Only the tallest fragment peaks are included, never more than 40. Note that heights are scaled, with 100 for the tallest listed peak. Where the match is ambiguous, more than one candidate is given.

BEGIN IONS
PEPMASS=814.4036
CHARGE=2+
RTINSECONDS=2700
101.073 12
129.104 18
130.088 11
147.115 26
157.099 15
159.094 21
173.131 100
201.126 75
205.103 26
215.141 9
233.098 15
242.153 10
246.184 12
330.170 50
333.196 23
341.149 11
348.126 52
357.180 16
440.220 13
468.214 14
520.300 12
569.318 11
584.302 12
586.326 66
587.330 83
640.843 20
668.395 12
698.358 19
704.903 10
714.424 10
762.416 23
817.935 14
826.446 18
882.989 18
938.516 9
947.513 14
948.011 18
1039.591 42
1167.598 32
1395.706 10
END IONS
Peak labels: 129.104 [y_1-H2O], 130.088 [y_1-NH3], 147.115 [y_1], 159.094 [Imm-W], 205.103 [a_2], 233.098 [b_2], 333.196 [y_2], 348.126 [b_3], 584.302 [y_10^2], 640.843 [y_11^2], 698.358 [y_12^2], 938.516 [y_7], 1167.598 [y_10], 1395.706 [y_12]
Sequence: TMDIGGDKNLSYWK - 0.90
Calculated mass: 1626.7712 Da; Precursor mass error: +13.2 ppm; Share of listed intensity explained: 30%; Measured neutral mass: 1626.793 Da; Residues whose order the peaks leave open: T1-M2, G5-D7, K8-Y12

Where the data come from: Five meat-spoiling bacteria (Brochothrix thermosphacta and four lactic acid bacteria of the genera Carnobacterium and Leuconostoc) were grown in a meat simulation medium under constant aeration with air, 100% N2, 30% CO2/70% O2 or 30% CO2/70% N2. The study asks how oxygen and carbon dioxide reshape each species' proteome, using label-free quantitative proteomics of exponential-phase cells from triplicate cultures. Experimental condition: material: bacterial cells; medium: meat simulation medium; time: exponential growth phase. Enzymatic digestion was performed using trypsin. Fragmentation by HCD; spectra measured on Q Exactive HF-X.